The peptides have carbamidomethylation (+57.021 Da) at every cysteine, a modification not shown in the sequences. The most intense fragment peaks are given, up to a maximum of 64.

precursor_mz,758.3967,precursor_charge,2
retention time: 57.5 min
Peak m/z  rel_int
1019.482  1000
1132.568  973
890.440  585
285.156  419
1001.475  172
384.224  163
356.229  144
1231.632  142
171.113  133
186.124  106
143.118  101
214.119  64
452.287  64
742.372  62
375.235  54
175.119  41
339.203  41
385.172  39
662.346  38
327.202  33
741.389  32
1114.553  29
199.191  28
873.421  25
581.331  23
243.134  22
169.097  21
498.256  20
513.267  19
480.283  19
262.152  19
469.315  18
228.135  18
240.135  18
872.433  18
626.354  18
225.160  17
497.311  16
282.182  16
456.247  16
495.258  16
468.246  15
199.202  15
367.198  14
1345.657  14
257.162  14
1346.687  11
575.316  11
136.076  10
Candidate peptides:
  GLNVIEMPSAELSR | 99%
Precursor error: +1.7 ppm
Share of listed intensity explained: 93%
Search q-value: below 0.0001
Source protein: Arginine deiminase (arcA, A0AAE6IX00)
Order taken from the database: G1-L2, M7-P8, A10-E11
Peak labels: 143.118 a2, 171.113 b2, 175.119 y1, 186.124 internal NV-CO, 214.119 internal NV, 228.135 internal LN, 243.134 internal IE, 257.162 a3, 262.152 y2, 285.156 b3, 327.202 internal LNV, 356.229 a4, 367.198 b4-NH3, 375.235 y3, 384.224 b4, 385.172 internal PSAE, 456.247 internal NVIE, 469.315 a5, 480.283 b5-NH3, 497.311 b5, 498.256 internal PSAEL, 575.316 y5, 626.354 b6, 662.346 y6, 741.389 y7-H2O, 742.372 y7-NH3, 872.433 y8-H2O, 873.421 y8-NH3, 890.440 y8, 1001.475 y9-H2O, 1019.482 y9, 1114.553 y10-H2O, 1132.568 y10, 1231.632 y11

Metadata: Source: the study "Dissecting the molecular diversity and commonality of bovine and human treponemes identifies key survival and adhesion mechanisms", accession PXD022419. Protease: trypsin. The mass spectrometer used for acquisition was Q Exactive.